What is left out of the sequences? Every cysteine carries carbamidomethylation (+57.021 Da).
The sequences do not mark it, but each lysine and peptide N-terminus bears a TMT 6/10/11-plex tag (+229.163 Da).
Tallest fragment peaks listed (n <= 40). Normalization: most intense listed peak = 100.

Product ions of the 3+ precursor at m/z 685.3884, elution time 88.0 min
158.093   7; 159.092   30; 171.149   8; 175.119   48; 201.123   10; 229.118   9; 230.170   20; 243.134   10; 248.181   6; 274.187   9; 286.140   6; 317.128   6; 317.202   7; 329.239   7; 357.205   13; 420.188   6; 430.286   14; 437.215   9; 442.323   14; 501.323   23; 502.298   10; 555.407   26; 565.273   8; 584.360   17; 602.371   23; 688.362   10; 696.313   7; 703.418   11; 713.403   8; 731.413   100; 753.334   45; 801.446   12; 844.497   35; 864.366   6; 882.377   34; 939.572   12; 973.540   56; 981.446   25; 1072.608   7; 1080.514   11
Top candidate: VLLPTGEWQLADVEVR
Reliability: 0.99
Error: +1.1 ppm
Intensity explained: 29%
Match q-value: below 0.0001
Protein: Dihydroorotase, multifunctional complex type (Synpcc7942_0488, Q31QZ9)
Location: 11-26
Observed mass: 2053.143 Da
Assigned peaks:
158.093 y(1)-NH3
159.092 immonium W
175.119 y(1)
230.170 whole tag
274.187 y(2)
286.140 ADV internal
329.239 b(1)
442.323 b(2)
502.298 y(4)
555.407 b(3)
688.362 y(6)
801.446 y(7)
939.572 b(7)
Likely co-fragmented peptide: SLATELEVVEGMQFDR, 3+, precursor 685.02. Ions: b(2) 430.286, y(3) 437.215, b(3) 501.323, y(4) 565.273, b(4) 602.371, y(5) 696.313, b(5) 731.413, y(6) 753.334, b(6) 844.497, y(7) 882.377, b(7) 973.540, y(8) 981.446, b(8) 1072.608, y(9) 1080.514

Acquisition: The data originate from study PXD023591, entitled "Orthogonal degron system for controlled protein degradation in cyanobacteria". The analysed material came from Synechococcus elongatus PCC 7942 = FACHB-805. Conditions of this sample: strain: PCC 7942; method: TMT labelling, nanoLC-MS/MS Q Exactive HF-X, HCD DDA; mixed conditions: uninduced, 2 h induced, 4 h induced degron system (3 replicates each). Digest: trypsin.